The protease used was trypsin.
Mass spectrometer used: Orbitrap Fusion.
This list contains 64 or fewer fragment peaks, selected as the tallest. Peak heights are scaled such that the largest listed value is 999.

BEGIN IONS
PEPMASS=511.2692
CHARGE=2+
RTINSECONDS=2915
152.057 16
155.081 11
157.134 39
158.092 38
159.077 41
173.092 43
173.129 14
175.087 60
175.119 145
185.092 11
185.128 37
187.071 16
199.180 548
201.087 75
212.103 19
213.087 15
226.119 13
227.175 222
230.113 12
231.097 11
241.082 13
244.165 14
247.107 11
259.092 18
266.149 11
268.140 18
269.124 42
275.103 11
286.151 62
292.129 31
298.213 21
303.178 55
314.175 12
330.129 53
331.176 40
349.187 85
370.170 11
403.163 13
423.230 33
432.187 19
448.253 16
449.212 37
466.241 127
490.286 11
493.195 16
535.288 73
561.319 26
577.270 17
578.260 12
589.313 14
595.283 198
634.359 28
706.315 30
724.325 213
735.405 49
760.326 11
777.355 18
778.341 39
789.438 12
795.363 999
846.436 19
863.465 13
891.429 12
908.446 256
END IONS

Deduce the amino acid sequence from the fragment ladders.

Taking the precursor at m/z 511.2692 with its charge of 2+, we get a neutral mass of 1020.524 Da.

y-ion ladder, read starting at the C-terminus, from H2O plus a proton (19.018):
y1 175.119: +156.101 = R
y2 303.178: +128.059 = Q
y3 466.241: +163.063 = Y
y4 595.283: +129.042 = E
y5 724.325: +129.042 = E
y6 795.363: +71.038 = A
y7 908.446: +113.083 = L/I
End of the y ladder to MH+: 113.09 = L/I

b ladder from the N-terminus, baseline proton = 1.007:
b2 227.175: +226.168 = a mass that would fit L/I + L/I
b3 298.213: +71.038 = A

Match = ILAEEYQR, mass (calc.) = 1020.524 Da. Note that the steps do not separate L from I.

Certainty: secure
Ions assigned:
mz,ion
157.134,LA-CO internal
158.092,y1-NH3
173.092,AE-CO internal
175.119,y1
185.128,LA internal
199.180,a2
201.087,AE internal
227.175,b2
231.097,EE-CO internal
241.082,EE-H2O internal
259.092,EE internal
286.151,y2-NH3
292.129,YQ internal
298.213,b3
303.178,y2
330.129,AEE internal
449.212,y3-NH3
466.241,y3
493.195,AEEY internal
577.270,y4-H2O
578.260,y4-NH3
595.283,y4
706.315,y5-H2O
724.325,y5
777.355,y6-H2O
778.341,y6-NH3
795.363,y6
891.429,y7-NH3
908.446,y7